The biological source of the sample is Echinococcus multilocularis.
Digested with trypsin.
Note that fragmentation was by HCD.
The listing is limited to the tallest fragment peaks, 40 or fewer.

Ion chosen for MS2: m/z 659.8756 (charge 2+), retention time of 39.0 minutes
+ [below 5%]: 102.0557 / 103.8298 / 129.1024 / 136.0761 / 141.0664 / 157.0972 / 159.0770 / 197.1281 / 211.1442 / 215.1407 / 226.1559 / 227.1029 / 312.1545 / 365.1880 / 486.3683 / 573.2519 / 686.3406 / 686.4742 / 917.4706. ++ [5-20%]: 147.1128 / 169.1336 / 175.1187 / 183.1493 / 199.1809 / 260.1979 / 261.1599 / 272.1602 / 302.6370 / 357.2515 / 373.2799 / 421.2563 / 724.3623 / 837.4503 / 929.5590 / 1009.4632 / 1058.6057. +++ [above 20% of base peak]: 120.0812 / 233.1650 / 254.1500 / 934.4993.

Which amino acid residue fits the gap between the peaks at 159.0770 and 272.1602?
That is a gap of 113.0832, so it matches leucine or isoleucine (L/I) (residue mass 113.0841).

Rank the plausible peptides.
GTLIPISTDFVR
Reliability: 99%

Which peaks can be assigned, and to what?
120.0812 F immonium
141.0664 b2-H2O
159.0770 b2
175.1187 y1
183.1493 int(IP-CO)
197.1281 int(TL-H2O)
211.1442 int(IP)
215.1407 int(TL)
254.1500 b3-H2O
272.1602 b3
421.2563 y3
724.3623 y6
837.4503 y7
917.4706 y8-NH3
934.4993 y8